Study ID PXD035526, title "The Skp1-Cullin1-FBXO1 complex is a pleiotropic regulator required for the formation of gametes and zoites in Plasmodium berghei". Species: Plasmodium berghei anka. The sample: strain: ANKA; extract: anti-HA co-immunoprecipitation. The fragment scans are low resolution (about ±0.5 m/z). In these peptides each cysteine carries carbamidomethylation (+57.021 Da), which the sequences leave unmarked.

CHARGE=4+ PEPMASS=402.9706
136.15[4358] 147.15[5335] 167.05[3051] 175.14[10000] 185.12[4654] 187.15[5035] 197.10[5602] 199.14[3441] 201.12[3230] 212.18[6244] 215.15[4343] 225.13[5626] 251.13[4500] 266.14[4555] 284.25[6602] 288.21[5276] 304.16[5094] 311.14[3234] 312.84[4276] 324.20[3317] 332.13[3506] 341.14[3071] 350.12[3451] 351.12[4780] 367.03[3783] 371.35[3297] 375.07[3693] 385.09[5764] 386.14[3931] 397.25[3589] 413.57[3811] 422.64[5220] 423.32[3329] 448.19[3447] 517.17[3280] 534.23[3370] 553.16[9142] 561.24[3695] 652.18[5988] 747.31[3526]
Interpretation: VSHNN[Deamidated]VLPNVHLHK (low, 55%) or VSHN[Deamidated]NVLPNVHLHK (low, 40%)
Marked peaks, assuming the first: 284.25 [y_2], 147.15 [y_1], 187.15 [b_2], 397.25 [y_3], 747.31 [y_6], 534.23 [y_4], 324.20 [b_3]